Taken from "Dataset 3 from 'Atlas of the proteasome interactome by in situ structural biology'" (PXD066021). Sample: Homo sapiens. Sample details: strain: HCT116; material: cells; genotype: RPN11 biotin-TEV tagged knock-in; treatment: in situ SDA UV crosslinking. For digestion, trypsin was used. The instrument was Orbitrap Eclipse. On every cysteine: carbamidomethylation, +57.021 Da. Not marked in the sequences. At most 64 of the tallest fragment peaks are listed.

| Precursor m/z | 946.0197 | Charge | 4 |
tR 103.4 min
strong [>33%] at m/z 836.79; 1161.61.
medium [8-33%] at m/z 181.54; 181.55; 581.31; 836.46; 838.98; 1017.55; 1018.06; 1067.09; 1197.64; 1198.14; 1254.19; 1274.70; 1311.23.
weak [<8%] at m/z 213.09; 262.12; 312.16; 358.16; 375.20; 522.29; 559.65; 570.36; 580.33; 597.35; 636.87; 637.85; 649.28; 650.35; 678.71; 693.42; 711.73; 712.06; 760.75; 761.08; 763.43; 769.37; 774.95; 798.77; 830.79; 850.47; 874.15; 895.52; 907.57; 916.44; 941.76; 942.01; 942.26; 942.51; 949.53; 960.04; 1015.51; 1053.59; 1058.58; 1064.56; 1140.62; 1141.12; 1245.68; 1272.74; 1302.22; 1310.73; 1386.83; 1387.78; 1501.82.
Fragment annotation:
522.29  y4
650.35  y5
763.43  y6
850.47  y7
949.53  y8
1064.56  y9
1161.61  y10
581.31  y10^2+
1274.70  y11
637.85  y11^2+
1387.78  y12
1501.82  y13
570.36  b6
580.33  b11^2+
1272.74  b12
636.87  b12^2+
693.42  b13^2+
774.95  b14^2+
838.98  b15^2+
559.65  b15^3+
895.52  b16^2+
597.35  b16^3+
960.04  b17^2+
1017.55  b18^2+
678.71  b18^3+
1067.09  b19^2+
711.73  b19^3+
1140.62  b20^2+
760.75  b20^3+
1197.64  b21^2+
798.77  b21^3+
1254.19  b22^2+
836.46  b22^3+
1310.73  b23^2+
874.15  b23^3+
1058.58  b19-17^2+
1245.68  b22-17^2+
1302.22  b23-17^2+
941.76  precursor-17^4+
213.09  int(PD)
262.12  int(FN)
312.16  int(PDV)
358.16  int(LQ(deam)D)
375.20  int(FNL)
836.79  b22^3+ isotope
942.01  precursor-17^4+ isotope
942.26  precursor-17^4+ 2nd isotope
942.51  precursor-17^4+ 3rd isotope
1018.06  b18^2+ isotope
1141.12  b20^2+ isotope
1198.14  b21^2+ isotope
1311.23  b23^2+ isotope
Shortlist:
  VATGKLPINHQIIYQLQ(deam)DVFNLLPDVSLQEFVK (98%)
Mods: deamidation on Q17
Molecular formula: C176H278N42O50
Precursor mass error: -0.1 ppm
Intensity explained: 90%
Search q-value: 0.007
From protein: 26S proteasome non-ATPase regulatory subunit 7 (PSMD7, P51665)
Position in protein: 215-247
Taxon: Homo sapiens
Observed mass: 3780.050 Da
Order taken from the database: V1-L6, P7-Q11, E30-K33